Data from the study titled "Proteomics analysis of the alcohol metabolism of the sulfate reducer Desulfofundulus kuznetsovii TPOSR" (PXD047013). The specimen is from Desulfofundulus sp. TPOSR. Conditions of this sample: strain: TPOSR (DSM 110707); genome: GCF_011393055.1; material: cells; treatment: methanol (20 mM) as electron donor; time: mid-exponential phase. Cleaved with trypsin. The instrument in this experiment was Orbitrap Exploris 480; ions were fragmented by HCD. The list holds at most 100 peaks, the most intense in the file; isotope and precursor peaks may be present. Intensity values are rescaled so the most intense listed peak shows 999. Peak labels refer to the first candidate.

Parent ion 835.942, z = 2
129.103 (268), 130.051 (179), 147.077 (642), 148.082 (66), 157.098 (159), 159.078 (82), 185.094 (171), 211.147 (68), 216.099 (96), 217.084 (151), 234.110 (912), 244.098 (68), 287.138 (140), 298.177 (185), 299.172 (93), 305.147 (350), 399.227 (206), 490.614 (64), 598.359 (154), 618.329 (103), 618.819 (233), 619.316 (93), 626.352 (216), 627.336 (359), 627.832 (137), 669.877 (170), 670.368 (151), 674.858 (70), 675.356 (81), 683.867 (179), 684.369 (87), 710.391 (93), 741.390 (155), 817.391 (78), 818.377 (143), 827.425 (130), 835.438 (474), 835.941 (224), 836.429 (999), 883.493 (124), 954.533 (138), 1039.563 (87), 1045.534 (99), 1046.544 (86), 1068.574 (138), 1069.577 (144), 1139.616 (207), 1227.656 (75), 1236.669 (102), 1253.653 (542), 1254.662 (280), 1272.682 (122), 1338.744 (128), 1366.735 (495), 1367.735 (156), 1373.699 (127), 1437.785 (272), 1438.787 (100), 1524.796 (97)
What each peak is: 147.08 is y1+ +Q | 234.11 is y2+ +S | 305.15 is y3+ +A | 1045.53 is y11+ | 1272.68 is y14+ +GGI | 1373.70 is y15+ +T | 185.09 is b2+ +SP | 298.18 is b3+ +L | 399.23 is b4+ +T | 626.35 is b7+ +GGI | 883.49 is b9+ +KE | 954.53 is b10+ +A | 1068.57 is b11+ +N | 1139.62 is b12+ +A | 1253.65 is b14+ +GG | 627.34 is b14++ | 1366.74 is b15+ +I | 683.87 is b15++ | 1437.79 is b16+ +A | 1524.80 is b17+ +S | 130.05 is y1-NH3+ | 216.10 is y2-H2O+ | 217.08 is y2-NH3+ | 287.14 is y3-H2O+ | 618.33 is b14-H2O++ | 618.82 is b14-NH3++ | 674.86 is b15-H2O++ | 675.36 is b15-NH3++ | 710.39 is b16-H2O++ | 157.10 is a2+ | 598.36 is a7+ | 1338.74 is a15+ | 827.43 is parent-NH3++ | 835.94 is parent++ | 159.08 is TG internal | 211.15 is PL internal | 299.17 is AGGI internal | 148.08 is y1+ M+1 | 619.32 is b14-NH3++ M+1 | 627.83 is b14++ M+1 | 684.37 is b15++ M+1 | 1046.54 is y11+ M+1 | 1069.58 is b11+ M+1 | 1254.66 is b14+ M+1 | 1367.74 is b15+ M+1 | 1438.79 is b16+ M+1
Match: SPLTGGIKEANAGGIASQ 99%
Modifications: none
Neutral mass: 1669.869 Da
Cleavage: one end was not made by the enzyme
Residues whose order the peaks leave open: S1-P2, G5-I7, K8-E9